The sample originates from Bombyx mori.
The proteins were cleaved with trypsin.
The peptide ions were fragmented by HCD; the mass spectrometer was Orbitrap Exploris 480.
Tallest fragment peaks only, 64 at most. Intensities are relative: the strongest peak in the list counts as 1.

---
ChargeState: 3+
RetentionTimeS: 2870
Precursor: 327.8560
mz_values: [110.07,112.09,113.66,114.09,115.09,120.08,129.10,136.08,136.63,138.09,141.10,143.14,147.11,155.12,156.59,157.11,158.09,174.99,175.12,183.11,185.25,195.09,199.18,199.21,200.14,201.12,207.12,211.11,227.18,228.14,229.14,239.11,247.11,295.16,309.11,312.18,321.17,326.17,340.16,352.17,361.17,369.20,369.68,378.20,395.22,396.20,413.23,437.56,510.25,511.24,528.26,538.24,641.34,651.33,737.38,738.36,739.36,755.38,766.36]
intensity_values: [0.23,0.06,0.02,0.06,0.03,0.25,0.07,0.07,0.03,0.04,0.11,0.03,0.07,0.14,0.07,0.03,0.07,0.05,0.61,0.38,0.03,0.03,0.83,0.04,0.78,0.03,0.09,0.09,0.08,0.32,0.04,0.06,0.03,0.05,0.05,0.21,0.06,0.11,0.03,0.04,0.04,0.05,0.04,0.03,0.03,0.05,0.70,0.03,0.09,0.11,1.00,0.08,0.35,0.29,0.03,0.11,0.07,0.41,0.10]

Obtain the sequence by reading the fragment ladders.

The neutral mass is 980.546 Da for the 3+ precursor at m/z 327.8560.

y ladder (C-terminus first), start = water + proton (19.018):
y1 175.12: +156.10 = R
y2 312.18: +137.06 = H
y3 413.23: +101.05 = T
y4 528.26: +115.03 = D
y5 641.34: +113.08 = L/I
y6 755.38: +114.04 = N
Subtract the last y ion from the whole peptide (MH+): 226.17 = a gap consistent with L/I + L/I

These steps get as far as [gap 226.17]NLDTHR, leaving the gaps open. L stands for leucine or isoleucine, which have the same mass.

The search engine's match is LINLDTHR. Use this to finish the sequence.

The gap of 226.17 is LI, calculated 226.168.
Peptide mass: 980.540 Da (calculated).

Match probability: 0.99
Fragment ions:
imm. H 110.07
imm. R-NH3 112.09
y2²⁺ 156.59
y1-H2O 157.11
y1-NH3 158.09
y1 175.12
a2 199.18
internal-IN-CO 200.14
y3²⁺ 207.12
b2 227.18
internal-IN 228.14
internal-TH 239.11
y2-NH3 295.16
y2 312.18
y5²⁺ 321.17
y6-NH3²⁺ 369.68
y6²⁺ 378.20
y3-H2O 395.22
y3-NH3 396.20
y3 413.23
y4-H2O 510.25
y4 528.26
y5 641.34
y6-H2O 737.38
y6-NH3 738.36
y6 755.38